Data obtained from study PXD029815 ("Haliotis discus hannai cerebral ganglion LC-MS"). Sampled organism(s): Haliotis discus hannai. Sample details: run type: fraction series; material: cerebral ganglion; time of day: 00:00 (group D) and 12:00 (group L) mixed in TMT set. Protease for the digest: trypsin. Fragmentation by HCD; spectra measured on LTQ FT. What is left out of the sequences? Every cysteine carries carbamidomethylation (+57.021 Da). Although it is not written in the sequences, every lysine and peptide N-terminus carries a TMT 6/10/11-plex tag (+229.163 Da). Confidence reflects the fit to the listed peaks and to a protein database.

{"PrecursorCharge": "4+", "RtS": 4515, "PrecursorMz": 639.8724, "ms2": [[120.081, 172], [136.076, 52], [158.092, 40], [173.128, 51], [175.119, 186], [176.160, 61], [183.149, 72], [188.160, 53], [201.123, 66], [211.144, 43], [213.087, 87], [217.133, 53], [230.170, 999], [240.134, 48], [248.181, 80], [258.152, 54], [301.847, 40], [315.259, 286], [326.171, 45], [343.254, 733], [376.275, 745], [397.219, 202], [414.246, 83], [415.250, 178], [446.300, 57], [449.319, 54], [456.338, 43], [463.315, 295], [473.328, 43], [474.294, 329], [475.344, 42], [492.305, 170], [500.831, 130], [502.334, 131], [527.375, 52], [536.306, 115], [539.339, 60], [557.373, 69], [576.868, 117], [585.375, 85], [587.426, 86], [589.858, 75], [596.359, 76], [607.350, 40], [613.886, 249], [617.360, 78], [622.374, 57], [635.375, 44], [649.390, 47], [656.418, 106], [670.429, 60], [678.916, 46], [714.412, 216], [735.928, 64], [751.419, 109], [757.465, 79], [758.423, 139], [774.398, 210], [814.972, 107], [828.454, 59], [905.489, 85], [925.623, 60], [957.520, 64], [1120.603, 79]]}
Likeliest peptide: KPLQPFGLSSDVNPDIITR as its M+1 isotope
How sure: 0.99
Modifications: only the fixed ones
Monoisotopic mass: 2554.4525 Da
Backbone bonds with an ion: 12 of 18
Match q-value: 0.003
From protein: Hemocyanin type 1 (A0A7R6RYX0)
Observed mass: 2555.460 Da (M+1 peak)
Assigned peaks: [(230.170, "whole tag"), (463.315, "b_4²⁺"), (613.886, "b_7²⁺"), (714.412, "y_6"), (175.119, "y_1"), (120.081, "immonium F"), (502.334, "y_4"), (576.868, "b_6-NH3²⁺"), (814.972, "b_11²⁺"), (587.426, "b_1"), (585.375, "b_6²⁺"), (757.465, "b_10²⁺"), (617.360, "y_5"), (670.429, "b_8²⁺"), (925.623, "b_4"), (828.454, "y_7"), (258.152, "y_2-H2O"), (326.171, "int. PDI"), (158.092, "y_1-NH3")]